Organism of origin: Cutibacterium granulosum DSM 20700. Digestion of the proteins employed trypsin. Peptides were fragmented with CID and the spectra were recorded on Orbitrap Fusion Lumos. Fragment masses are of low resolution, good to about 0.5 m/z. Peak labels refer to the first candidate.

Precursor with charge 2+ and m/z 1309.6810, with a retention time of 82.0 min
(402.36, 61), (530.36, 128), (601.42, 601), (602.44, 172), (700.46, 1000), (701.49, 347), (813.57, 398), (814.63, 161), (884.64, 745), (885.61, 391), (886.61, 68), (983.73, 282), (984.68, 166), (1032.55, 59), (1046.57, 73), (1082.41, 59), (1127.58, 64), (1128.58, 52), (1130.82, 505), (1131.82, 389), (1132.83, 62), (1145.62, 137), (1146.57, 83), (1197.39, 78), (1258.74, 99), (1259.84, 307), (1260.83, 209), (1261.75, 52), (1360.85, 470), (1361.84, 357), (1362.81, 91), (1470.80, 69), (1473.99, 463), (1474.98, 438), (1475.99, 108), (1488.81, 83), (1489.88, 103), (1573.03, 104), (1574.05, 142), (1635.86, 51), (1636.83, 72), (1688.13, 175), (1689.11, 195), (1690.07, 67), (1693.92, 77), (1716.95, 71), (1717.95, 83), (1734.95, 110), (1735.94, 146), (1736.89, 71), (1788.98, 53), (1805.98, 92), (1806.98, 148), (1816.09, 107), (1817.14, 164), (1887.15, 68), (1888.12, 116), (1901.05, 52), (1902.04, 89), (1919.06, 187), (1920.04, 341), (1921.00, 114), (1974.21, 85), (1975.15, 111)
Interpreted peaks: 402.36 y3, 530.36 y4, 601.42 y5, 700.46 y6, 813.57 y7, 884.64 y8, 983.73 y9, 1130.82 y10, 1259.84 y11, 1360.85 y12, 1473.99 y13, 1573.03 y14, 1688.13 y15, 1816.09 y16, 1887.15 y17, 1974.21 y18, 1046.57 b10, 1145.62 b11, 1258.74 b12, 1488.81 b14, 1635.86 b15, 1734.95 b16, 1805.98 b17, 1919.06 b18, 1127.58 b11-H2O, 1470.80 b14-H2O, 1716.95 b16-H2O, 1717.95 b16-NH3, 1788.98 b17-NH3, 1901.05 b18-H2O, 1902.04 b18-NH3, 602.44 y5 iso1, 701.49 y6 iso1, 814.63 y7 iso1, 885.61 y8 iso1, 984.68 y9 iso1, 1131.82 y10 iso1, 1146.57 b11 iso1, 1260.83 y11 iso1, 1361.84 y12 iso1, 1474.98 y13 iso1, 1689.11 y15 iso1, 1735.94 b16 iso1, 1975.15 y18 iso1
Likeliest peptide: IIDN(+0.98)GMSAQDVLTEFVAIVAQLNR, weak, 60%; else IIDNGMSAQ(+0.98)DVLTEFVAIVAQLNR, very weak, 25%
Species: Cutibacterium granulosum
Neutral mass: 2617.347 Da